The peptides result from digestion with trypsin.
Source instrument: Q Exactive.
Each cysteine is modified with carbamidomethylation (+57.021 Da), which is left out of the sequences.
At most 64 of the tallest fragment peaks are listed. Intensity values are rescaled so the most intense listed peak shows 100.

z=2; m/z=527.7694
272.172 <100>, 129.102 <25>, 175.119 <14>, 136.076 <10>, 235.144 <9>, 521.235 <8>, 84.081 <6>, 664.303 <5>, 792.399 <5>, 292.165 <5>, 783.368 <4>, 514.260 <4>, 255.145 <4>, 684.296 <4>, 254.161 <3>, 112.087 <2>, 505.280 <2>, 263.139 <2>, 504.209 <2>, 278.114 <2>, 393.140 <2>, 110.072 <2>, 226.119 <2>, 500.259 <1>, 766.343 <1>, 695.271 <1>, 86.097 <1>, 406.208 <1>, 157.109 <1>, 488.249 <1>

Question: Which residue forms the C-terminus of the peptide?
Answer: R = arginine.

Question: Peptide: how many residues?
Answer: The peptide has 8 residues.

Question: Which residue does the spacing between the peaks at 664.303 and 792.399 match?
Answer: Measured gap 128.096 versus residue mass 128.095: a match to lysine (K).

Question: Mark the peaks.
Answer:
- 175.119: y1
- 272.172: y2
- 664.303: y5
- 792.399: y6
- 263.139: b2
- 505.280: b4
- 783.368: b6
- 157.109: y1-H2O
- 254.161: y2-H2O
- 255.145: y2-NH3
- 488.249: b4-NH3
- 766.343: b6-NH3
- 235.144: a2
- 278.114: int NY
- 292.165: int YK
- 393.140: int NYD
- 406.208: int YKN
- 521.235: int KNYD
- 84.081: immonium K-NH3
- 112.087: immonium R-NH3
- 136.076: immonium Y

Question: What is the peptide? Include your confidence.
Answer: VYKNYDPR
How sure: confident